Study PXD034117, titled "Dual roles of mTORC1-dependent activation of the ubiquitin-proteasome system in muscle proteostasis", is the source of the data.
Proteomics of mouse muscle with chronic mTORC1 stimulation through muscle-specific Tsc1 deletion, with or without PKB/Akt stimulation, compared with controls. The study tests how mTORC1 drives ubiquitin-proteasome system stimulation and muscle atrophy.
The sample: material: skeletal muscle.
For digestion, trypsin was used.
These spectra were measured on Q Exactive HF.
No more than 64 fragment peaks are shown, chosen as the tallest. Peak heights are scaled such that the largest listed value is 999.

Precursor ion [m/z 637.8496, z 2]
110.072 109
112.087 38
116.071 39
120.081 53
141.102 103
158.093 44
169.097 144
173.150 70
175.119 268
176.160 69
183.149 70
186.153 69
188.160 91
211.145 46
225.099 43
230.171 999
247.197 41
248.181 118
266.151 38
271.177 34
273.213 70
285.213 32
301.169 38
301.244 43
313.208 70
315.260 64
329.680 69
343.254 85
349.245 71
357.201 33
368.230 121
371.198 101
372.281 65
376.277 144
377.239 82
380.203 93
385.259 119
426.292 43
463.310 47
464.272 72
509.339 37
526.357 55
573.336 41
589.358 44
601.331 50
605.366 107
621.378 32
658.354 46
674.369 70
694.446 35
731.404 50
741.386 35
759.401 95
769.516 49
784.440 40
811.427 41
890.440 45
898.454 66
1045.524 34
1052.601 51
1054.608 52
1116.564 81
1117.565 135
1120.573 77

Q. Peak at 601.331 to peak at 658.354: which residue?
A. Delta = 57.023; match: glycine (G) (residue mass 57.021).

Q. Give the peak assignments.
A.
y1	175.119
y3	385.259
y6	674.369
y7	811.427
y8	898.454
b1	377.239
b2	464.272
b3	601.331
b4	658.354
b4++	329.680
b5	759.401
b5++	380.203
b6	890.440
y1-NH3	158.093
y2-NH3	271.177
y3-NH3	368.230
b5-H2O	741.386
b5-H2O++	371.198
a1	349.245
a3	573.336
a5	731.404
H immonium	110.072
R-NH3 immonium	112.087
F immonium	120.081
tag ion	230.171

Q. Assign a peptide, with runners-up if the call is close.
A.
  (+229.16)-FSHGTMPLR	0.99

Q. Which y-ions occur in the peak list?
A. y1, y3, y6, y7 and y8.

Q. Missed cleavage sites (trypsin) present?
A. Count: 0.

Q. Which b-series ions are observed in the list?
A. b1, b2, b3, b4, b5 and b6.